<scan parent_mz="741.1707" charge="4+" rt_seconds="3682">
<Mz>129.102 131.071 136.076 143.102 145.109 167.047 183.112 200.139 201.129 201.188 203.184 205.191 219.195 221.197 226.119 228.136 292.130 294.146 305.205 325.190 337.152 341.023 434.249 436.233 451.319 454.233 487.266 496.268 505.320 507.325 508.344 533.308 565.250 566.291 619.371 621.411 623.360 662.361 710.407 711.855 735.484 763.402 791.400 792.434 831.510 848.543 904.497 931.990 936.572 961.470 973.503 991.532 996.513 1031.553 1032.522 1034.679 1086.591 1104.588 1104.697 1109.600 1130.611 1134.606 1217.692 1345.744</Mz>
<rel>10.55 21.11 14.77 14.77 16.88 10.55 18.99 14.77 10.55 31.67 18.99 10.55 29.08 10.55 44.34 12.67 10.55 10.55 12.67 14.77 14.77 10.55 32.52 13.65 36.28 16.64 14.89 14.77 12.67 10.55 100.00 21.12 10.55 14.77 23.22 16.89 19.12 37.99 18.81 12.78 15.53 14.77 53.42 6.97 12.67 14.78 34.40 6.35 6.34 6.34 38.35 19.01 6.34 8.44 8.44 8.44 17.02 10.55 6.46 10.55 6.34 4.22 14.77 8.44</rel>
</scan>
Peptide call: (itraq8)-EVEEISLLQPQVEESVLNLGK(itraq8) - almost certain, 99%
Organism: Homo sapiens
Precursor neutral mass: 2960.654 Da
Order not fixed by the main ion series: V2-E3, P10-V16, L17-N18
Annotated peaks: {"y(1) +K(itraq8)": 451.32, "y(2) +G": 508.34, "y(3) +L": 621.41, "y(5) +LN": 848.54, "b(1) +(itraq8)-E": 434.25, "b(3) +VE": 662.36, "b(4) +E": 791.40, "b(5) +I": 904.50, "b(6) +S": 991.53, "b(7) +L": 1104.59, "b(8) +L": 1217.69, "b(9) +Q": 1345.74, "y(5)-NH3": 831.51, "b(6)-H2O": 973.50, "b(7)-H2O": 1086.59, "a(2)": 505.32}

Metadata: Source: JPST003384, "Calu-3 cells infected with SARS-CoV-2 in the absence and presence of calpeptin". The sample material stems from Homo sapiens. Experimental condition: strain: Calu-3; material: cells. Protease used: trypsin. Tandem mass spectra were obtained on TripleTOF 5600.